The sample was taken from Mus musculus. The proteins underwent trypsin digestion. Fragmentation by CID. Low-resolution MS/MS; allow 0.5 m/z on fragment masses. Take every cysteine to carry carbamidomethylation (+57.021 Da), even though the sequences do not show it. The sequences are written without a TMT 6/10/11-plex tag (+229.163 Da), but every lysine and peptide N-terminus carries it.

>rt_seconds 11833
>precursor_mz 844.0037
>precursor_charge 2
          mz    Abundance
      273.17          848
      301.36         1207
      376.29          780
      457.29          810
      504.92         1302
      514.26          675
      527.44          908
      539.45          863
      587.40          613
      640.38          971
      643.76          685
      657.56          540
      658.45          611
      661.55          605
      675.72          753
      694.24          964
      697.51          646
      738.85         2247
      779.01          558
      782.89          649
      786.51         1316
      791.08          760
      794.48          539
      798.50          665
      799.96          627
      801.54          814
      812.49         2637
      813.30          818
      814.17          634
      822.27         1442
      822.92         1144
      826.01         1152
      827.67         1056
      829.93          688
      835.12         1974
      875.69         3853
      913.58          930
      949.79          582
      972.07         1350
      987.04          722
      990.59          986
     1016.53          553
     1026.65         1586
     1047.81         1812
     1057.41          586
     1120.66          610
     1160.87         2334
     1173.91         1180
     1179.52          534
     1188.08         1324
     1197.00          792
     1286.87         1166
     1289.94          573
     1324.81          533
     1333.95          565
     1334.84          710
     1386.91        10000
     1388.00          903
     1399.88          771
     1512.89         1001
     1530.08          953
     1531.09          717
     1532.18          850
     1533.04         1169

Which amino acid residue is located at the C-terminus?
R = arginine.

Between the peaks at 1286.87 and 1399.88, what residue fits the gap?
Spacing 113.01 -> leucine or isoleucine (L/I), residue mass 113.08.

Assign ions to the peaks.
273.17 -> a1 | 301.36 -> b1 | 527.44 -> b3 | 640.38 -> b4 | 661.55 -> y5 | 694.24 -> y12^2 | 697.51 -> b5 | 794.48 -> b6-H2O | 812.49 -> b6 | 813.30 -> b6+i | 835.12 -> p-H2O^2 | 875.69 -> y7 | 913.58 -> b7 | 990.59 -> y8 | 1026.65 -> b8 | 1047.81 -> y9 | 1160.87 -> y10 | 1173.91 -> b9 | 1286.87 -> b10 | 1289.94 -> y11 | 1386.91 -> y12 | 1388.00 -> y12+i | 1399.88 -> b11 | 1512.89 -> b12

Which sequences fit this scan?
#1 APELGDTIFIILR - confident, 99%

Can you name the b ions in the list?
b1, b3, b4, b5, b6, b7, b8, b9, b10, b11 and b12.